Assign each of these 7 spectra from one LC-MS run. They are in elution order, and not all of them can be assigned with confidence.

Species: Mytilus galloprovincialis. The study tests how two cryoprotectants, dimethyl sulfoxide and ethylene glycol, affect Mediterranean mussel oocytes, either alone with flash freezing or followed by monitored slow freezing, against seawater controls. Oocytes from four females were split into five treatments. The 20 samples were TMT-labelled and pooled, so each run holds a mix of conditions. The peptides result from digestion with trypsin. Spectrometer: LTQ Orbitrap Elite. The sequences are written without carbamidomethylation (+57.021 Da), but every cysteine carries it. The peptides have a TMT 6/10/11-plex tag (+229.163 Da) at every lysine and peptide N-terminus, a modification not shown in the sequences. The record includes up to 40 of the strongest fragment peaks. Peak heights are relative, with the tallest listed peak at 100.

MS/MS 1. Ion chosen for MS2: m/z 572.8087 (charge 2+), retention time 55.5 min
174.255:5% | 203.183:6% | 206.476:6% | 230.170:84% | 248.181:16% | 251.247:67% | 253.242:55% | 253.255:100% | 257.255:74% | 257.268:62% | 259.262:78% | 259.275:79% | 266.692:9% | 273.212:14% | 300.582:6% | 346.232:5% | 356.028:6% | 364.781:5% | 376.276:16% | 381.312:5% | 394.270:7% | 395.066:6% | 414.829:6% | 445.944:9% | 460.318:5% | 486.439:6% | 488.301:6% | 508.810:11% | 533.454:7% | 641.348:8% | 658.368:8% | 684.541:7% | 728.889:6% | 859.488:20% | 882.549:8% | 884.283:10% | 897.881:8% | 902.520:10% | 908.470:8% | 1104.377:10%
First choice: no reliable match
Neutral mass: 1143.603 Da

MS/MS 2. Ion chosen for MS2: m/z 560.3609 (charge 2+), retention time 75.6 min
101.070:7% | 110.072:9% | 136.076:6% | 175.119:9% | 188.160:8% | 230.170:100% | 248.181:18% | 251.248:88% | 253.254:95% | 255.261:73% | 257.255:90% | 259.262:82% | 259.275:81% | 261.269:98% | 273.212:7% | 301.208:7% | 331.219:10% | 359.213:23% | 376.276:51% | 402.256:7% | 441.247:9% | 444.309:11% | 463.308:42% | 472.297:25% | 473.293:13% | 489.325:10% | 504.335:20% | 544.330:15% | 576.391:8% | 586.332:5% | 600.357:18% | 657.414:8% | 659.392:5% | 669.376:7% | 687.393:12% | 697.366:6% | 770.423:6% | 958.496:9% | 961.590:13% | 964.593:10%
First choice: ATAALSK
Probability correct: 85%
Also possible: nothing close
Share of listed intensity explained: 23% | Source protein: Ubiquitin-conjugating enzyme E2 O (MGAL_10B023081, A0A8B6GBW8) | Protein's organism: Mytilus galloprovincialis | Neutral mass: 1118.707 Da
Annotated peaks: cleaved tag at 230.170; a1 at 273.212; b1 at 301.208; y1 at 376.276; b2 at 402.256; y2 at 463.308; b3 at 473.293; b4 at 544.330; y3 at 576.391; b5 at 657.414

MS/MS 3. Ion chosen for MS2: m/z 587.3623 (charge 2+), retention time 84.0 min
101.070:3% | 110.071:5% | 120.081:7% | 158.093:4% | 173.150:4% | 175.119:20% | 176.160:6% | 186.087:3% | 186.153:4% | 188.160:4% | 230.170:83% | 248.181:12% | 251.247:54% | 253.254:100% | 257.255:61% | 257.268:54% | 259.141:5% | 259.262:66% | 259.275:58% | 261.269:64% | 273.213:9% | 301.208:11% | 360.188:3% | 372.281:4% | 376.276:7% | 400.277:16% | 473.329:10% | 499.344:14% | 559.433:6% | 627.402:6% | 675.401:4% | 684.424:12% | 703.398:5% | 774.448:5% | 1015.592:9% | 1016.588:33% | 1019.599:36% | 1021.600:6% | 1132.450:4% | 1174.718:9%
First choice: AVVQGLTTR
Probability correct: 90%
Also possible: nothing close
Share of listed intensity explained: 24% | Neutral mass: 1172.710 Da
Annotated peaks: imm(Q) at 101.070; y1-17 at 158.093; y1 at 175.119; cleaved tag at 230.170; y2-17 at 259.141; a1 at 273.213; b1 at 301.208; y3-17 at 360.188; a2 at 372.281; b2 at 400.277; b3 at 499.344; b4 at 627.402; b5 at 684.424; y7 at 774.448

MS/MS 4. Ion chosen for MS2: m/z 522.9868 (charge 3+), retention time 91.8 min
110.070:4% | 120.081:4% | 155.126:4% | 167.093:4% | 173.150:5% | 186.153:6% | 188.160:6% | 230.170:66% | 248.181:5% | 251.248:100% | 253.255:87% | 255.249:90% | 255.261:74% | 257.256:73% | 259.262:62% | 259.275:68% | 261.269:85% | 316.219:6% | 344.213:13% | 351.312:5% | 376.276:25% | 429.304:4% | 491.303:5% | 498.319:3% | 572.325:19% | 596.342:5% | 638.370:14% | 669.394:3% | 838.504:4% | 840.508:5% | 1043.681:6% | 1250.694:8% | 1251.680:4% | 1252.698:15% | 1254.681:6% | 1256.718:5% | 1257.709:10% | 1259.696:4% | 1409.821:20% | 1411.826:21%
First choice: NLDKFDK
Probability correct: 90%
Also possible: nothing close
Share of listed intensity explained: 17% | Source protein: Transgelin (MGAL_10B074503, A0A8B6CWL2) | Protein's organism: Mytilus galloprovincialis | Neutral mass: 1565.939 Da
Annotated peaks: imm(F) at 120.081; cleaved tag at 230.170; a1 at 316.219; b1 at 344.213; y1 at 376.276; a2 at 429.304; y2 at 491.303; y4^2+ at 498.319; b3 at 572.325; b6^2+ at 596.342; y3 at 638.370

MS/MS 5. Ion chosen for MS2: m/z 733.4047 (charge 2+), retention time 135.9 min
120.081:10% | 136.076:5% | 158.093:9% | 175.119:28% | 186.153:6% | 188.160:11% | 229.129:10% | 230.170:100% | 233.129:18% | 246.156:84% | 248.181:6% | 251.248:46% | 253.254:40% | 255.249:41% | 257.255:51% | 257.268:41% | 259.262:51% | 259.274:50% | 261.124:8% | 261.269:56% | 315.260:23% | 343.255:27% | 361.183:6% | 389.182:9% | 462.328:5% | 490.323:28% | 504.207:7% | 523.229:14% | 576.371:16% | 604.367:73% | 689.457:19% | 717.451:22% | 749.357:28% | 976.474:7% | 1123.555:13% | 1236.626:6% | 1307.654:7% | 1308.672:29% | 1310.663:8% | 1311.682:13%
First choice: no peptide assigned
Neutral mass: 1464.795 Da

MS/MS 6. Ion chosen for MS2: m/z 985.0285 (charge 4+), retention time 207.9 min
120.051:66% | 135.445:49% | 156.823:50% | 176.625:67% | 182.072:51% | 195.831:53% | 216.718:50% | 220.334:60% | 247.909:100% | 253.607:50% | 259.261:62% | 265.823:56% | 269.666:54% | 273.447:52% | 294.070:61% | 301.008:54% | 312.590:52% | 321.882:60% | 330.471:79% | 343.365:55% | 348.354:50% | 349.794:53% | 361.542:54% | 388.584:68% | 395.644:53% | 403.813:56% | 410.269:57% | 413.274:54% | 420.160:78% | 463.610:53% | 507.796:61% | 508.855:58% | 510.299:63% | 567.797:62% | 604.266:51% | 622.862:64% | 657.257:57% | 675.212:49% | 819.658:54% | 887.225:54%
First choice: unknown
Neutral mass: 3936.085 Da

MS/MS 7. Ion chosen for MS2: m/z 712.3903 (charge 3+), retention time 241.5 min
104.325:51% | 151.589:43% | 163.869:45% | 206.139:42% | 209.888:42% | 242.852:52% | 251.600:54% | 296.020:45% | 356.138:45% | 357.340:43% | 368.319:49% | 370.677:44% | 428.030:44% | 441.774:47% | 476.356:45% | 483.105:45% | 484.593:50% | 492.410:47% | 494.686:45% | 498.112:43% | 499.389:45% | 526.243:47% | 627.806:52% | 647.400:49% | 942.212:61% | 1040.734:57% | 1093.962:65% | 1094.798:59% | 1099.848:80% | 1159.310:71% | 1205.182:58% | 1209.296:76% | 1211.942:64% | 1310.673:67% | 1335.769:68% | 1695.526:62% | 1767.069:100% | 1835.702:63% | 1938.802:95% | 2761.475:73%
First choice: unidentified
Neutral mass: 2134.149 Da